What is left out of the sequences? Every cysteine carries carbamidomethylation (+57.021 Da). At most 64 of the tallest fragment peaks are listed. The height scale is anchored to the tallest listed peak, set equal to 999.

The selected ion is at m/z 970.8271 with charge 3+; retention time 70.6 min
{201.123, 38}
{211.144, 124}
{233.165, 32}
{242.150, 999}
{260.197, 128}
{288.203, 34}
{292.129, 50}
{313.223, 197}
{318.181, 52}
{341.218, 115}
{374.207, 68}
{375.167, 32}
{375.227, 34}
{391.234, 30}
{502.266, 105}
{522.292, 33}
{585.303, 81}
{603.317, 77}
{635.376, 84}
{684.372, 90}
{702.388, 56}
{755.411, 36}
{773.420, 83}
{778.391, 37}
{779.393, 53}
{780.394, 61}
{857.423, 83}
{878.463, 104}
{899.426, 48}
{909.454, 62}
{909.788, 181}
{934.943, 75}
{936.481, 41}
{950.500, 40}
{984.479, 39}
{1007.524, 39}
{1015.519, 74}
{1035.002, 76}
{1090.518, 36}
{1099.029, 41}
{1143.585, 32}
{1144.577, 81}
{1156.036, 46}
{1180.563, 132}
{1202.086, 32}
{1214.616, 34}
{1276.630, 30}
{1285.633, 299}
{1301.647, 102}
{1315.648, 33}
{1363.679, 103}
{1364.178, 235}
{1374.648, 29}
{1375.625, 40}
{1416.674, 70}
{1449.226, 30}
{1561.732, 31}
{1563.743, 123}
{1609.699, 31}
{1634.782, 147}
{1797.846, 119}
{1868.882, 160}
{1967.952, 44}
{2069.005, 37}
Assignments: 260.197 is y2 +LK; 375.227 is y3 +D; 522.292 is y4 +F; 635.376 is y5 +L; 878.463 is y8 +GAD; 1015.519 is y9 +H; 1143.585 is y10 +Q; 1214.616 is y11 +A; 1301.647 is y12 +S; 1416.674 is y13 +D; 1563.743 is y14 +F; 1634.782 is y15 +A; 1797.846 is y16 +Y; 899.426 is y16(2+); 1868.882 is y17 +A; 934.943 is y17(2+); 1967.952 is y18 +V; 984.479 is y18(2+); 2069.005 is y19 +T; 1035.002 is y19(2+); 1099.029 is y20(2+) +Q; 1180.563 is y21(2+) +Y; 1285.633 is y23(2+) +PI; 242.150 is b3 +AVA; 341.218 is b4 +V; 1090.518 is y20-NH3(2+); 1276.630 is y23-H2O(2+); 313.223 is a4; 201.123 is internal TV; 211.144 is internal PI; 292.129 is internal YQ; 374.207 is internal PIY; 502.266 is internal PIYQ; 603.317 is internal PIYQT
Interpretation: AVAVPIYQTVAYAFDSAQHGADLFDLK
Conf.: very high
Modified residues: none
Chemical formula: C135H200N32O40
Theoretical neutral mass: 2909.4600 Da
Precursor mass error: -0.2 ppm
Explained intensity: 68%
Cleavages seen: 20 of 26
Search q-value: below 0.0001
Species: Cupriavidus necator

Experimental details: The sample under study is from Cupriavidus necator H16. The sample: strain: H16 (DSM 428); genome: GCA_000009285.2; material: whole cells; setting: chemostat steady state; medium: minimal medium, ammonium limitation (fructose carbon source); dilution rate: 0.20 per hour. Cleaved with trypsin. How were the spectra acquired? On Q Exactive HF, using HCD.